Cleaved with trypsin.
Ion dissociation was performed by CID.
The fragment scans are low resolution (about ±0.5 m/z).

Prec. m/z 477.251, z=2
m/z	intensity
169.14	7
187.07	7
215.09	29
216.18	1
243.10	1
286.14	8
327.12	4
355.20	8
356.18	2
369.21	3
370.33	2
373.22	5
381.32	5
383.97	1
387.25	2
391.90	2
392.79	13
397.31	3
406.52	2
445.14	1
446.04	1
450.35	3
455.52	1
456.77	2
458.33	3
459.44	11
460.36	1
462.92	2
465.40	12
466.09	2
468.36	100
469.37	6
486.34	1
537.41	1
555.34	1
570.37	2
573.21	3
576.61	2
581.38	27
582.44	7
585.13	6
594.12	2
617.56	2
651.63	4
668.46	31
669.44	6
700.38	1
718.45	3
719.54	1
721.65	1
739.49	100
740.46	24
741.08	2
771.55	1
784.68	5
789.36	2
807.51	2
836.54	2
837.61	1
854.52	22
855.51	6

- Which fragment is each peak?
  y3 381.32, y5 581.38, y6 668.46, y7 739.49, y8 854.52, b2 215.09, b3 286.14, b4 373.22, y4-H2O 450.35, y8-H2O 836.54, b4-H2O 355.20, b7-H2O 718.45, b8-H2O 789.36, a5 458.33, b4-H2O 13C 356.18, y5 13C 582.44, y6 13C 669.44, b7-H2O 13C 719.54, y7 13C 740.46, y8-H2O 13C 837.61, y8 13C 855.51

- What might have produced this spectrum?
  VDASLSYAK
Probability correct: 99%